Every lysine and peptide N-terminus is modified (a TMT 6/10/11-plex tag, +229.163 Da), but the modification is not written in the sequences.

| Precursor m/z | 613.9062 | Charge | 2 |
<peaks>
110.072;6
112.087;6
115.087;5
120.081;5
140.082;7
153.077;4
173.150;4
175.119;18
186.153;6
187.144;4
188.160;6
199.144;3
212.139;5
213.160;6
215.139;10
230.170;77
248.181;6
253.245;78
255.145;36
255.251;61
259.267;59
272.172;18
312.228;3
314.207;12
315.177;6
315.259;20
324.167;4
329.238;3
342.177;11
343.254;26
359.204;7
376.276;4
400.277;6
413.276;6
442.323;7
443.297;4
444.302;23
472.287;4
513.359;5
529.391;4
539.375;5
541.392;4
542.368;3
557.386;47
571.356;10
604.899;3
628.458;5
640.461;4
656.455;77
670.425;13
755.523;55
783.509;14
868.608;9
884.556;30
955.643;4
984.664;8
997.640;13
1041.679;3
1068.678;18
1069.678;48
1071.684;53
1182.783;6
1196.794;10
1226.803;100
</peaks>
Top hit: LTLVVISPR (0.99)
Elemental formula: C54[13C]4H104N13[15N]O14
Calculated monoisotopic mass: 1225.7961 Da
Precursor mass error: +1.4 ppm
Explained intensity: 57%
Bonds covered: 8 of 8
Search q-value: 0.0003
Source protein: Phytocyanin domain-containing protein (KIW84_044265, A0A9D4XKN2)
Location: 115-123
Neutral mass: 1225.798 Da
Order not fixed by the main ion series: none
Annotated peaks:
| m/z | ion |
|---|---|
| 112.09 | imm. R-NH3 |
| 175.12 | y1 |
| 230.17 | tag ion |
| 255.15 | y2-NH3 |
| 272.17 | y2 |
| 312.23 | internal LVV |
| 314.21 | internal TLV |
| 315.26 | a1 |
| 342.18 | y3-NH3 |
| 343.25 | b1 |
| 359.20 | y3 |
| 413.28 | internal TLVV |
| 444.30 | b2 |
| 472.29 | y4 |
| 529.39 | a3 |
| 539.38 | b3-H2O |
| 557.39 | b3 |
| 571.36 | y5 |
| 604.90 | prec-H2O²⁺ |
| 628.46 | a4 |
| 656.46 | b4 |
| 670.43 | y6 |
| 755.52 | b5 |
| 783.51 | y7 |
| 868.61 | b6 |
| 884.56 | y8 |
| 955.64 | b7 |
| 1226.80 | prec |

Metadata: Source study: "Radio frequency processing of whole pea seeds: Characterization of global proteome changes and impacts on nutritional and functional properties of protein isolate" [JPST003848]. The origin of the sample is Lathyrus oleraceus subsp. oleraceus. The sample: material: seed protein isolate. Enzyme used for proteolysis: trypsin. Data were collected on Q Exactive.